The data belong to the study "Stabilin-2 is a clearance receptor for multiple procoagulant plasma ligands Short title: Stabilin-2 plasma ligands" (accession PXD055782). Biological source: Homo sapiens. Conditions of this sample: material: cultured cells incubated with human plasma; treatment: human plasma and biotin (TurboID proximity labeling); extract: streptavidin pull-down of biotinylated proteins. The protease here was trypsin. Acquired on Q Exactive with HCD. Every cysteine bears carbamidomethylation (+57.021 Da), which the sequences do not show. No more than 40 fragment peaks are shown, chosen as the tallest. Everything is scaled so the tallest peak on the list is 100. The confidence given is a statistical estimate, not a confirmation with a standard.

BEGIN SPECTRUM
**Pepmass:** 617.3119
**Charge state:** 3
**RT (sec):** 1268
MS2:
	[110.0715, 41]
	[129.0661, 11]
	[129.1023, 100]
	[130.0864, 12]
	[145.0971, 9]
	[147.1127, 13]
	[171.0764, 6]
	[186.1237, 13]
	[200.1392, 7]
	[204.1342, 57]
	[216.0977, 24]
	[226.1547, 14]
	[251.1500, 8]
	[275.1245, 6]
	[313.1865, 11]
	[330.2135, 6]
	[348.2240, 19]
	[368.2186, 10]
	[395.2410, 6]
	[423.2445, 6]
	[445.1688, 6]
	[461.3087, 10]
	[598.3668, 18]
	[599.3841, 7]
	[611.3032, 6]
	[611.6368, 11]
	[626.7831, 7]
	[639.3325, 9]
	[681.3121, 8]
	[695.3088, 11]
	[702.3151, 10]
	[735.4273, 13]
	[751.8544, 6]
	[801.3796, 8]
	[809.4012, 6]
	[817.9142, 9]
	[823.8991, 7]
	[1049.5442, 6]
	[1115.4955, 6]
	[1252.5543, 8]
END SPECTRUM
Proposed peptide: no reliable match
Observed mass: 1848.914 Da